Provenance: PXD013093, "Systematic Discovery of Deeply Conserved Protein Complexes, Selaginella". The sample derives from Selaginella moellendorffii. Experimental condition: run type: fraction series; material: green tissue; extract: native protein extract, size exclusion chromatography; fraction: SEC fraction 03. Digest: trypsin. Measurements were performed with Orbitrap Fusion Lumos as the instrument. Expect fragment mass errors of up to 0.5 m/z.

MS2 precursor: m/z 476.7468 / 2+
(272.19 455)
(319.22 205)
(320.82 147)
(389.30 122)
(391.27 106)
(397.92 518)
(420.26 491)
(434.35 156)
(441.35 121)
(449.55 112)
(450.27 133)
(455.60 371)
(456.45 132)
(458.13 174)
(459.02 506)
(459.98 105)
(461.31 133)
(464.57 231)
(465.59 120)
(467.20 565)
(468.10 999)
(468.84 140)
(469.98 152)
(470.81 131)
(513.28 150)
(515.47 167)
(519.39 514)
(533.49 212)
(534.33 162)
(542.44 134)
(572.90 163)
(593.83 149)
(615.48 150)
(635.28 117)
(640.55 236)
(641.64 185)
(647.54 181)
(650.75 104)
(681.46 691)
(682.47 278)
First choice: ASFQVTSGR
ID confidence: 0.99
Calculated mass: 951.4774 Da; Explained intensity: 34%; Cleavages seen: 6 of 8; Protein: MHD domain-containing protein (SELMODRAFT_173172, D8RQL1); Protein positions: 338-346; Taxon: Selaginella moellendorffii; Measured neutral mass: 951.479 Da; Order taken from the database: S7-R9
Identified fragments:
| m/z | ion |
|---|---|
| 319.22 | y3 |
| 397.92 | y7^2 |
| 420.26 | y4 |
| 434.35 | b4 |
| 441.35 | y8^2 |
| 468.10 | precursor-H2O^2 |
| 519.39 | y5 |
| 533.49 | b5 |
| 647.54 | y6 |